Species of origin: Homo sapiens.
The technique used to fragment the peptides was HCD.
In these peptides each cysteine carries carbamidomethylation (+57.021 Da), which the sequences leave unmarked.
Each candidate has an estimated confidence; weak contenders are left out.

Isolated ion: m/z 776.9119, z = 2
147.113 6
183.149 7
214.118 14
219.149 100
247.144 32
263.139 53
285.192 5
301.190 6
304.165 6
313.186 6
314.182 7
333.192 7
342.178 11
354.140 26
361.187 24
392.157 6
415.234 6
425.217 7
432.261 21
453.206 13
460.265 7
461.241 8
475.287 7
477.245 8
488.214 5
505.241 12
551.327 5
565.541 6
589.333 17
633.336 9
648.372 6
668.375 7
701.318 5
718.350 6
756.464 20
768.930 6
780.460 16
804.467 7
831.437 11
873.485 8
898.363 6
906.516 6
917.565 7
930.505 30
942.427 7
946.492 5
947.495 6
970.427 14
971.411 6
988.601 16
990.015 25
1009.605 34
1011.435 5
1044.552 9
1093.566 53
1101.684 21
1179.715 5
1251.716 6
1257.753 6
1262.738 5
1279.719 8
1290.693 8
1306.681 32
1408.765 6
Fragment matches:
y2 +PF: 263.14
y4 +PT: 461.24
y5 +K: 589.33
y8 +GNI: 873.49
y9 +G: 930.51
y10 +Y: 1093.57
y13 +GGV: 1306.68
b2 +FV: 247.14
b3 +G: 304.17
b4 +G: 361.19
b13: 1290.69
a2: 219.15
a4: 333.19
int. VGG: 214.12
int. VGGV: 313.19
int. GGNI: 342.18
int. YGGN: 392.16
Best match: FVGGVYGGNIKPTPF
Conf.: 99%
Modified residues: none
Monoisotopic mass: 1551.8086 Da
Mass error: +0.4 ppm
Intensity explained: 48%
Bonds covered: 9 of 14
Source protein: Pre-mRNA-splicing factor 38A (PRPF38A, Q8NAV1)
Residues: 56-70
Organism: Homo sapiens
Neutral mass: 1551.809 Da